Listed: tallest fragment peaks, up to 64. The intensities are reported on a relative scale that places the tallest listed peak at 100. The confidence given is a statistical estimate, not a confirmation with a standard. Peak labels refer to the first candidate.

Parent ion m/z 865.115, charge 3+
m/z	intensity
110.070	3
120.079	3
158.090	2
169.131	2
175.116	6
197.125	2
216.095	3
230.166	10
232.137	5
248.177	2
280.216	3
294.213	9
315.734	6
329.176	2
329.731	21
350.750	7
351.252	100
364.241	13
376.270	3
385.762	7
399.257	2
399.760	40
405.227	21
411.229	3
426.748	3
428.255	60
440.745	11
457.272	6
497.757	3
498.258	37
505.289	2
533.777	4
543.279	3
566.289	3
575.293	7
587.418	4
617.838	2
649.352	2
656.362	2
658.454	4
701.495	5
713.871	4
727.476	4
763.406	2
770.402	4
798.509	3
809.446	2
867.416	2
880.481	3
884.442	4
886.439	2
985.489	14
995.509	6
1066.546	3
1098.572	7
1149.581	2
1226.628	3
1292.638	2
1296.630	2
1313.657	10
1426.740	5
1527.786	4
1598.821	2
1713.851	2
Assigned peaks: 158.090 (y1-NH3) | 169.131 (int(PV-CO)) | 175.116 (y1) | 197.125 (int(PV)) | 216.095 (int(SQ)) | 230.166 (cleaved tag) | 232.137 (y2) | 294.213 (b1²⁺) | 329.176 (int(LSQ)) | 329.731 (b2²⁺) | 405.227 (b3²⁺) | 411.229 (y4-NH3) | 428.255 (y4) | 440.745 (b4²⁺) | 498.258 (b5²⁺) | 533.777 (b6²⁺) | 543.279 (y5) | 575.293 (b7-H2O²⁺) | 587.418 (b1) | 656.362 (y6) | 658.454 (b2) | 713.871 (y13²⁺) | 770.402 (y7) | 809.446 (b3) | 867.416 (y8-NH3) | 880.481 (b4) | 884.442 (y8) | 985.489 (y9) | 995.509 (b5) | 1066.546 (b6) | 1098.572 (y10) | 1149.581 (b7-H2O) | 1226.628 (y11) | 1296.630 (y12-NH3) | 1313.657 (y12) | 1426.740 (y13) | 1527.786 (y14) | 1598.821 (y15) | 1713.851 (y16)
Potential peptides:
* [+229.1629]-K[+229.1629]AC[+47.9847]ADATLSQITNNIDPVGR - 90%
Modifications: a TMT 6/10/11-plex tag on the N-terminus, a TMT 6/10/11-plex tag on K1 and trioxidation on C3
Formula: C102[13C]8H187N29[15N]2O38S
Backbone bonds with an ion: 18 of 19
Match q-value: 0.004
Protein match: Guanine nucleotide-binding protein G(I)/G(S)/G(T) subunit beta-1 (Gnb1, P62874)
Residues: 23-42
Protein's organism: Mus musculus
Measured neutral mass: 2592.323 Da

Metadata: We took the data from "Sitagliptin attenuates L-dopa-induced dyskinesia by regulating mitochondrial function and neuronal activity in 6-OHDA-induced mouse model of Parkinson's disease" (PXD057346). The sample is from Mus musculus. The sample: run type: fraction series; material: striatum; mixed conditions: vehicle + L-dopa and sitagliptin + L-dopa; fraction: fraction 03. The peptides come from proteins digested with trypsin. Instrument: Orbitrap Exploris 240; fragmentation: HCD.